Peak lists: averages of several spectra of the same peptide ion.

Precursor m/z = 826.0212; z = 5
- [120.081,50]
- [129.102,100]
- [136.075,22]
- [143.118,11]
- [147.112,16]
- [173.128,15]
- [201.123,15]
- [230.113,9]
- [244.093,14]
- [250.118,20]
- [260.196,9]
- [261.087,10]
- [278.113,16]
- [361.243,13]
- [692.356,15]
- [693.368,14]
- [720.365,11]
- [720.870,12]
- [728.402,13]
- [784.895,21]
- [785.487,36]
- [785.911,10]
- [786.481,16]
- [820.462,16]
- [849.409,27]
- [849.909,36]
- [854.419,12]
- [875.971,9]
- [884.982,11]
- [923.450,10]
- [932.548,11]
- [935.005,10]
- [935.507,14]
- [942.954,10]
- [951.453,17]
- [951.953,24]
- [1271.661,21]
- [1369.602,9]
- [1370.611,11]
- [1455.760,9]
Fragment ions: y1 = 147.11; y2 = 260.20; y3 = 361.24; y7 = 785.49; y8 = 932.55; y11 = 1271.66; y13 = 1455.76; y13(2+) = 728.40; y15(2+) = 820.46; y17(2+) = 935.01; b2 = 201.12; b13(2+) = 720.37; b14(2+) = 784.90; b15(2+) = 849.41; b17(2+) = 951.45; y1-18 = 129.10; y16-17(2+) = 875.97; b17-17(2+) = 942.95; a2 = 173.13; internal-QT = 230.11; internal-DQ = 244.09; immonium F = 120.08; b13(2+) M+1 = 720.87; y7 M+1 = 786.48; b15(2+) M+1 = 849.91; y17(2+) M+1 = 935.51; b17(2+) M+1 = 951.95
Best hit: SLKPQSATVHDFQEEFGLDQTQALAISDHFPVEVTLK
Certainty: 0.90
Alternative assignments: none in contention
Modifications: none
Molecular formula: C185H285N47O60
Protein's organism: Homo sapiens
Order taken from the database: S1-L2, K3-Q13, F16-G17, L18-Q20, T21-Q22, A23-L24, A25-I26, S27-H29, P31-V34

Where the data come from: Species: Homo sapiens. Fragmentation method: HCD.